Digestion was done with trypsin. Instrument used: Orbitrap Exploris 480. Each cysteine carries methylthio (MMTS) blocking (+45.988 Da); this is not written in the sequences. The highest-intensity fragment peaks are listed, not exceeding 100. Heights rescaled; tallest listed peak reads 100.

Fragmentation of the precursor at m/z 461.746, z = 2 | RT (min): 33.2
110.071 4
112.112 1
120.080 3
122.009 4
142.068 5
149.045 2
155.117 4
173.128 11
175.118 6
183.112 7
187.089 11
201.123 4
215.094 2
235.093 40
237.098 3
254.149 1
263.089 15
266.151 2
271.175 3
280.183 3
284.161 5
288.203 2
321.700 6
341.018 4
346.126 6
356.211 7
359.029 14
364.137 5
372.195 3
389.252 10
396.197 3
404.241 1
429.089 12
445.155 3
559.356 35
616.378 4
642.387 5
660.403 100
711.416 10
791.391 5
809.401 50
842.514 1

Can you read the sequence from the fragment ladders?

The precursor appears at m/z 461.746 with charge 2+; its neutral mass is 921.477 Da.

Beginning at water plus a proton (19.018), read the y ions from the C-terminus:
y1 175.118: +156.100 = R
y2 288.203: +113.085 = L/I
y3 389.252: +101.049 = T
y5 559.356: +170.104 = tentatively A + V, or G + L/I, order unknown
y6 660.403: +101.047 = T
y7 809.401: +148.998 = C(+45.99)
From the last y ion to the whole peptide (MH+): 113.08 = L/I

b series | from N-terminus | start H+ (1.007):
b2 263.089: +262.082 = tentatively C(+45.99) + L/I, or D + F, or D + M(+15.99), or M + M, order unknown
b3 364.137: +101.048 = T

These singly charged ions give only part of the sequence: LCT[gap 170.104]TLR. Each L may be isoleucine.

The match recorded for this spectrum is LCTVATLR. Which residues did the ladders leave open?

- VA: calculated 170.106, observed 170.104
The whole peptide comes to 921.478 Da, against 921.477 measured.

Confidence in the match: 99%
Identified fragments: 660.403 -> y6 | 809.401 -> y7 | 235.093 -> a2 | 559.356 -> y5 | 263.089 -> b2 | 173.128 -> int. TV-CO | 389.252 -> y3 | 183.112 -> int. TV-H2O | 321.700 -> y6-H2O 2+ | 175.118 -> y1 | 346.126 -> b3-H2O | 791.391 -> y7-H2O | 642.387 -> y6-H2O | 364.137 -> b3 | 201.123 -> int. TV | 271.175 -> y2-NH3 | 396.197 -> y7-H2O 2+ | 280.183 -> y5 2+ | 288.203 -> y2